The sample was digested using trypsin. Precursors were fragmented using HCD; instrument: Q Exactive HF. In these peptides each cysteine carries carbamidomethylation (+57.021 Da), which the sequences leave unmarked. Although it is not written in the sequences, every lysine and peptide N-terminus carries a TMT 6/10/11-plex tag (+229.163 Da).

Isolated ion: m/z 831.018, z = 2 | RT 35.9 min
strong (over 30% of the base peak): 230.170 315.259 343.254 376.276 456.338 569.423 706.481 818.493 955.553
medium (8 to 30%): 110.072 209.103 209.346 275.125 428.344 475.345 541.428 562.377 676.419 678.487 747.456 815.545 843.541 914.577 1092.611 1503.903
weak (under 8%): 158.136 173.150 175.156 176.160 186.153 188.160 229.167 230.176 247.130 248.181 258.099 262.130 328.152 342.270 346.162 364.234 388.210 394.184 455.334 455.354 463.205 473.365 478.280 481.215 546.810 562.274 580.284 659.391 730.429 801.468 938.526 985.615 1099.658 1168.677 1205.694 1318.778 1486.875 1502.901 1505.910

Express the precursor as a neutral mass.
It is 1660.021 Da, since (m/z − 1.00728) × 2 gives that value.

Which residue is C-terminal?
Lysine [K].

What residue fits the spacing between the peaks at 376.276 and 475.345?
The residue matching the gap of 99.069 is valine (V), residue mass 99.068.

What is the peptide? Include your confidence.
ILLHHAANSVK [0.99]

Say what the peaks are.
[(110.072, "imm. H"), (209.103, "int. HA"), (230.170, "intact tag"), (247.130, "int. HH-28"), (275.125, "int. HH"), (315.259, "a1"), (343.254, "b1"), (346.162, "int. HHA"), (364.234, "int. LLH"), (376.276, "y1"), (388.210, "int. LHH"), (394.184, "int. HAAN"), (428.344, "a2"), (456.338, "b2"), (475.345, "y2"), (478.280, "y7^2+"), (541.428, "a3"), (546.810, "y8^2+"), (562.377, "y3"), (569.423, "b3"), (659.391, "y4-17"), (676.419, "y4"), (678.487, "a4"), (706.481, "b4"), (730.429, "y5-17"), (747.456, "y5"), (801.468, "y6-17"), (815.545, "a5"), (818.493, "y6"), (843.541, "b5"), (914.577, "b6"), (938.526, "y7-17"), (955.553, "y7"), (985.615, "b7"), (1092.611, "y8"), (1099.658, "b8"), (1168.677, "b9-18"), (1205.694, "y9"), (1318.778, "y10")]

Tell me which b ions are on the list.
b1, b2, b3, b4, b5, b6, b7 and b8.